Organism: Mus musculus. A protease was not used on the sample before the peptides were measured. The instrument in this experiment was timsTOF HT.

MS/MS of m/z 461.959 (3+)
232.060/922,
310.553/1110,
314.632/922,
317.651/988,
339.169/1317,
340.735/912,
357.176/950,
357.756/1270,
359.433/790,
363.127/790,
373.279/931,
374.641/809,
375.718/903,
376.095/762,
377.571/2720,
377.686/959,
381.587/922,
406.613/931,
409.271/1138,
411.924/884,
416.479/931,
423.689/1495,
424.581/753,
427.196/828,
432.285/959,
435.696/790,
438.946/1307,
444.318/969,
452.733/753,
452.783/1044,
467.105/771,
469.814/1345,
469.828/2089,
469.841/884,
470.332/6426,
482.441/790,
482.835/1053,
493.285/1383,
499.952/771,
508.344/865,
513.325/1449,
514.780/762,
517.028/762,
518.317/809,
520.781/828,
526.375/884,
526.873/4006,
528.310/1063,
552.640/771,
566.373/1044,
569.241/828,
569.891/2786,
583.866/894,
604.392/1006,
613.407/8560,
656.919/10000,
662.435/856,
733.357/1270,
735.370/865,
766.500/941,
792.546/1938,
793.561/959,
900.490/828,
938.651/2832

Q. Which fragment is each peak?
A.
y(3)	373.279
y(11)+++	409.271
y(4)	444.318
y(8)++	469.828
y(9)++	526.375
internal PKRLA	566.373
y(10)++	569.891
y(11)-H2O++	604.392
y(11)++	613.407
y(12)++	656.919
y(8)	938.651

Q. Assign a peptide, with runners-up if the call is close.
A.
- ASSSLPKRLALLK, probability 0.99